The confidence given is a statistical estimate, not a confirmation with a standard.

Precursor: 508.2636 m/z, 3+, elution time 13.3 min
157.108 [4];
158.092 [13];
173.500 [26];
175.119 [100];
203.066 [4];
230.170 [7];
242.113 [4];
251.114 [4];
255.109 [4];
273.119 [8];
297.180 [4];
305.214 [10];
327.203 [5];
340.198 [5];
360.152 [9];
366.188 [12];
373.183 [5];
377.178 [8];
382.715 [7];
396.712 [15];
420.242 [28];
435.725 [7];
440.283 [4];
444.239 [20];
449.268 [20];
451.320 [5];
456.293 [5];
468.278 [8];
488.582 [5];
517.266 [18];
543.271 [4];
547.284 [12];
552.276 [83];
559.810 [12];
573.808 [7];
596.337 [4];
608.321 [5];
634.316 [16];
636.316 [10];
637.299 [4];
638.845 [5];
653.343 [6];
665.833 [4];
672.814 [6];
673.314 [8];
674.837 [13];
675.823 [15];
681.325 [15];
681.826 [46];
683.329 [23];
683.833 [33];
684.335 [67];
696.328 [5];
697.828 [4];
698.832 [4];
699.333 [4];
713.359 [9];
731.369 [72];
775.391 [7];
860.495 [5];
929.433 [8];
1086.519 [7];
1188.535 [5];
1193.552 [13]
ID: [TMTpro]-DSERPSGISDR
Est. probability: 99%
Modified residues: a TMTpro tag on the N-terminus
Share of listed intensity explained: 56%
Residues the ladder does not order: S2-E3, S9-D10
Assigned peaks:
y1-H2O 157.108
y1-NH3 158.092
y1 175.119
internal-SD 203.066
internal-PSG 242.113
y2-NH3 273.119
whole tag 305.214
y3-NH3 360.152
y7^2 366.188
internal-SER 373.183
y3 377.178
b4^2 396.712
b1 420.242
y8-NH3^2 435.725
y8^2 444.239
b7^2 517.266
y10-H2O^2 543.271
y5 547.284
y10^2 552.276
b8^2 573.808
a3 608.321
y6 634.316
b3 636.316
b10-H2O^2 665.833
b10^2 674.837
y7-H2O 713.359
y7 731.369
b4-NH3 775.391
y10-NH3 1086.519

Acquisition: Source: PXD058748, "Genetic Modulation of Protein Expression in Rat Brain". The sample comes from Rattus norvegicus. Recorded for this sample: material: whole brain. The peptides come from proteins digested with trypsin. Measured on Orbitrap Fusion (HCD).